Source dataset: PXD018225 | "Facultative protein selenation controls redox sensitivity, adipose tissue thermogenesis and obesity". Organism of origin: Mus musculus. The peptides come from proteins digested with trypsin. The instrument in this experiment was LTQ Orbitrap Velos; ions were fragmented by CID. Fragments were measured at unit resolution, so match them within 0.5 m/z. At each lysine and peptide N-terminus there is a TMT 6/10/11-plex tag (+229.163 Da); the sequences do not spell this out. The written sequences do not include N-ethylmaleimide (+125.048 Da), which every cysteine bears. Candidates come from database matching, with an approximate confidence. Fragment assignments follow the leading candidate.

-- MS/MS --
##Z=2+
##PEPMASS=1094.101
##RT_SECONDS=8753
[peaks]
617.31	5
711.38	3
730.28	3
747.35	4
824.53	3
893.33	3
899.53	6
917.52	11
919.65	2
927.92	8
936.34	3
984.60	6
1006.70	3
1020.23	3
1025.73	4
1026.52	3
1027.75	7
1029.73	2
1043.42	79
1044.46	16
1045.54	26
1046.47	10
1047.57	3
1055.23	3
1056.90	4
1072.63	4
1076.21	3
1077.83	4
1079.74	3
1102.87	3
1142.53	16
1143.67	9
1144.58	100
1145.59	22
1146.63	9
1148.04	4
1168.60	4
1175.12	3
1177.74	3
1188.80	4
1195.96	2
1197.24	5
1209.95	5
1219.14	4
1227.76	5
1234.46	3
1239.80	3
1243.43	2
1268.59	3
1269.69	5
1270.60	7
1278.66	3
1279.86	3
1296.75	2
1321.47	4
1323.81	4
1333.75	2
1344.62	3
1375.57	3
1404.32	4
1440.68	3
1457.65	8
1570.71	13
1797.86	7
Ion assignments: 617.31 = y7 | 1043.42 = y11 | 1142.53 = y12 | 1270.60 = y13 | 747.35 = b5 | 917.52 = b7 | 1045.54 = b8 | 1144.58 = b9 | 1457.65 = b12 | 1797.86 = b16 | 899.53 = b7-18 | 1570.71 = b13 or y16-17 | 1044.46 = y11 isotope | 1046.47 = b8 isotope | 1143.67 = y12 isotope | 1145.59 = b9 isotope
Potential peptides:
1. ELGAFGLQVPSELGGLGLSN - highly likely
Mods: only the fixed ones | Molecular formula: C95[13C]4H160N23[15N]O31 | Explained intensity: 66% | Bond coverage: 7 of 19 | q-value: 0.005 | Peptide ends: one end was not made by the enzyme | Stretches of unproven order: E1-F5, G6-L7, P10-E12, G14-L16, G17-N20